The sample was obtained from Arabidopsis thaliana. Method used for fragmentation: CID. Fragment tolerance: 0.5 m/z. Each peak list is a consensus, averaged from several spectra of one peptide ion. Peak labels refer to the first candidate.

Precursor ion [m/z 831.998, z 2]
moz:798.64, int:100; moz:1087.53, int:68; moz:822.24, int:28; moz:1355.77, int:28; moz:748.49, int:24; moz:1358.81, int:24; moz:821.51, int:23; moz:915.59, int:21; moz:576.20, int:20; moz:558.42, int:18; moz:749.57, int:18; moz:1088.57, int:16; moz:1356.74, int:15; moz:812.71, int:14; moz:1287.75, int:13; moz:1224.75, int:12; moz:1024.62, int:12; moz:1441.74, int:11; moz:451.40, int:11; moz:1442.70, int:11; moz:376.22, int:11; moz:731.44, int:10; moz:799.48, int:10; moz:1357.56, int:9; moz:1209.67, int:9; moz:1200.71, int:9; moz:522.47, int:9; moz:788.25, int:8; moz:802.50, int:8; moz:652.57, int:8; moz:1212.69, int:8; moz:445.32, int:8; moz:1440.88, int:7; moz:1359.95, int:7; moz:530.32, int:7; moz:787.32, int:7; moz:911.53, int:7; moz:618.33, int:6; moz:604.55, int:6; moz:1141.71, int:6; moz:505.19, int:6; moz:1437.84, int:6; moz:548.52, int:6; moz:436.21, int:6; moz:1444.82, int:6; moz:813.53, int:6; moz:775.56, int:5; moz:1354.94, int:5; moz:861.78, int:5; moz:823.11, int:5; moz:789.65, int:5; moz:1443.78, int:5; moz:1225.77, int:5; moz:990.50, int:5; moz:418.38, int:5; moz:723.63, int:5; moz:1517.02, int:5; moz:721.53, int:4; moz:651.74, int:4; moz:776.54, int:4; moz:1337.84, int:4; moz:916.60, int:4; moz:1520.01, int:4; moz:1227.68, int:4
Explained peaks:
  451.40 y1
  522.47 y2
  748.49 y4
  990.50 y6
  1087.53 y7
  1200.71 y8
  1287.75 y9
  376.22 b1
  802.50 b5
  915.59 b6
  1141.71 b8
  1212.69 b9
  731.44 y4-NH3
  445.32 b2-H2O
  558.42 b3-H2O
  548.52 a3
  916.60 b6 M+1
  1088.57 y7 M+1
Sequence: [iTRAQ8plex]-ASLPELPEAK[iTRAQ8plex]
Reliability: 99%
Modifications: an iTRAQ 8-plex tag on the N-terminus and an iTRAQ 8-plex tag on K10
Elemental formula: C61[13C]14H127N17[15N]2O22
Monoisotopic mass: 1661.9813 Da
Protein match: Glutamyl-tRNA(Gln) amidotransferase subunit B, chloroplastic/mitochondrial (GATB, Q9FV81)
Residues: 365-374
Residues whose order the peaks leave open: P7-E8